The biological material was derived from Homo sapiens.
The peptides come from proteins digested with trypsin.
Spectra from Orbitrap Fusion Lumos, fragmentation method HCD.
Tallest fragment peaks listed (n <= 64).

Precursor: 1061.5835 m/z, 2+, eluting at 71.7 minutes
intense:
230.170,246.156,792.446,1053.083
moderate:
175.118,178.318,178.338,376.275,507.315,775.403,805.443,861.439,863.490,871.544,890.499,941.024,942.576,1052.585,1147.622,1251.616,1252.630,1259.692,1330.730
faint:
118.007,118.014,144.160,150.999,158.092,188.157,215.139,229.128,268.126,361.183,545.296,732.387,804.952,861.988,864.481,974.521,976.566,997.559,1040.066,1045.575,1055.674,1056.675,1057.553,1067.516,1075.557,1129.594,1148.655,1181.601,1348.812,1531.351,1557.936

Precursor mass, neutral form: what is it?
A neutral mass of 2121.152 Da follows from (m/z − 1.00728) × 2.

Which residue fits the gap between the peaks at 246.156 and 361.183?
gap=115.027; residue=aspartate (D); residue mass=115.027

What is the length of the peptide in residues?
17 residues long.

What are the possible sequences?
1. ELTGLK(+229.16)ALYETELADAR [99%]

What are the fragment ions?
y2 (246.156), prec-NH3++ (1053.083), cleaved tag (230.170), prec-H2O++ (1052.585), b6 (871.544), y11 M+1 (1252.630), y1 (175.118), y7 (775.403), b7 (942.576), b10-NH3 (1330.730), y11 (1251.616), b16++ (974.521), b8 M+1 (1056.675), y1-NH3 (158.092), b8 (1055.674), y5 (545.296), y2-NH3 (229.128), y12++ (804.952), y9 (1067.516), a2 (215.139), y3 (361.183)

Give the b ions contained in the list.
b6, b7, b8 and b16.

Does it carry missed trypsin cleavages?
The peptide has 1, after K6.